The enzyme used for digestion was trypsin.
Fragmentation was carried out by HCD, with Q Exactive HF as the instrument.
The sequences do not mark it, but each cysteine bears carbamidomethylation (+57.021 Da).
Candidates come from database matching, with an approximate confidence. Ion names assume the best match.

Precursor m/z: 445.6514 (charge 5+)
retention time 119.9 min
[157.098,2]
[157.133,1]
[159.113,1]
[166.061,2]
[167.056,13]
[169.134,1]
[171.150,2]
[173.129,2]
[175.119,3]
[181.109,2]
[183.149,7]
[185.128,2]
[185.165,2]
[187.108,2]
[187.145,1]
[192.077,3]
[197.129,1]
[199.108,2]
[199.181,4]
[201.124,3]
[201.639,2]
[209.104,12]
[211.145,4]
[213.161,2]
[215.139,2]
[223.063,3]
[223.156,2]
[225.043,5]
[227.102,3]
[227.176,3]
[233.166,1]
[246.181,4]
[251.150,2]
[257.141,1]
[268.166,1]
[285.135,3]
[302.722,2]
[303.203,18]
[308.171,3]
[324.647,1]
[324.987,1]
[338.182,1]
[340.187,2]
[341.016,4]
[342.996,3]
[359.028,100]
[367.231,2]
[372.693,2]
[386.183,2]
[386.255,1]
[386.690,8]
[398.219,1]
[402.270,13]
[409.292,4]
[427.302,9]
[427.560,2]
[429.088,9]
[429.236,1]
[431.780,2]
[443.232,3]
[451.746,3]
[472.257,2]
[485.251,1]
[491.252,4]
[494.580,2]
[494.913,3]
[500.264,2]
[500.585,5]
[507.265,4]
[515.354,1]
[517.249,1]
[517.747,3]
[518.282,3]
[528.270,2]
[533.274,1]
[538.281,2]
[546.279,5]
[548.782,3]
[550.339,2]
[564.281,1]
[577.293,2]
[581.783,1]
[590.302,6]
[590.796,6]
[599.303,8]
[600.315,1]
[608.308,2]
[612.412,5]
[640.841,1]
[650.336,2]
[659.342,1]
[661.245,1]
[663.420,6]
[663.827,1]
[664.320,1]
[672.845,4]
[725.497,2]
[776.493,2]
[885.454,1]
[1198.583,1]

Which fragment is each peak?
246.18: y2, 303.20: y3, 402.27: y4, 201.64: y4++, 515.35: y5, 612.41: y6, 725.50: y7, 431.78: y8++, 209.10: b2, 308.17: b3, 546.28: b5, 386.69: b7++, 885.45: b8, 443.23: b8++, 507.27: b9++, 608.31: b11++, 500.59: b13+++, 538.28: b14+++, 528.27: b5-H2O, 548.78: b10-H2O++, 1198.58: b11-NH3, 599.30: b11-H2O++, 672.85: b12-H2O++, 181.11: a2, 518.28: a5, 338.18: HVT internal, 340.19: PEL internal, 367.23: PIVG internal, 386.18: TFH internal, 398.22: FHL internal

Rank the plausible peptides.
AHVTHPELQTTFHLPIVGVK [firm]

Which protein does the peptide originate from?
Ribosome biogenesis protein NSA2 homolog (CELE_W09C5.1, G5EFH0, Caenorhabditis elegans), residues 180 to 199.

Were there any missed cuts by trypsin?
None were missed.

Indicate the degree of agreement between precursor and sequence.
The calculated m/z comes out at 445.6506, for an error of +1.9 ppm.